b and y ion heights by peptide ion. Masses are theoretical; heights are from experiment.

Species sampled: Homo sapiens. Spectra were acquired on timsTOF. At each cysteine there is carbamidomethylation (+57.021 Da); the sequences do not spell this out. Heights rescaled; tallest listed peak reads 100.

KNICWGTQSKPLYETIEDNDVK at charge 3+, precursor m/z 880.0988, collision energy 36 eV
718.351 ... 100 <y12++>
361.208 ... 98 <y3+>
968.979 ... 97 <y17++>
1082.523 ... 93 <b18++>
782.399 ... 92 <y13++>
650.827 ... 81 <b11++>
1062.495 ... 80 <y9+>
1198.576 ... 73 <y20++>
1025.009 ... 67 <b17++>
933.452 ... 66 <y8+>
832.405 ... 58 <y7+>
860.408 ... 55 <b7+>
788.901 ... 48 <b13++>
1225.558 ... 38 <y10+>
1203.594 ... 33 <b10+>
702.339 ... 30 <b5+>
590.278 ... 27 <y5+>
475.251 ... 25 <y4+>

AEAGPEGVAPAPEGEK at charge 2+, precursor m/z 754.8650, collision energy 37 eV
727.362 ... 100 <y7+>
798.399 ... 57 <y8+>
559.272 ... 36 <y5+>
555.241 ... 30 <b6+>
630.309 ... 22 <y6+>
954.489 ... 20 <y10+>
711.331 ... 20 <b8+>
333.177 ... 18 <y3+>
201.087 ... 16 <b2+>
782.368 ... 15 <b9+>
276.155 ... 14 <y2+>
897.468 ... 13 <y9+>
612.262 ... 12 <b7+>
1308.643 ... 12 <y14+>
272.124 ... 11 <b3+>
329.146 ... 10 <b4+>
879.421 ... 8 <b10+>
1083.532 ... 7 <y11+>
1180.584 ... 5 <y12+>
950.458 ... 5 <b11+>
1237.606 ... 4 <y13+>

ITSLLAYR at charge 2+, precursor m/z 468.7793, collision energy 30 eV
722.420 ... 100 <y6+>
823.467 ... 68 <y7+>
409.219 ... 64 <y3+>
522.303 ... 59 <y4+>
635.388 ... 47 <y5+>
338.182 ... 41 <y2+>
415.255 ... 6 <b4+>

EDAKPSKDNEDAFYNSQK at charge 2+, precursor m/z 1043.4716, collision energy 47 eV
639.310 ... 100 <y5+>
786.378 ... 84 <y6+>
444.209 ... 76 <b4+>
1215.528 ... 53 <y10+>
1101.485 ... 49 <y9+>
857.415 ... 34 <y7+>

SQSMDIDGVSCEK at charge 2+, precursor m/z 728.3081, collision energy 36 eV
549.197 ... 100 <b5+>
436.186 ... 93 <y3+>
794.335 ... 85 <y7+>
907.419 ... 76 <y8+>
303.130 ... 70 <b3+>
679.308 ... 64 <y6+>
933.398 ... 63 <b9+>
1240.518 ... 63 <y11+>
523.218 ... 26 <y4+>
1153.486 ... 9 <y10+>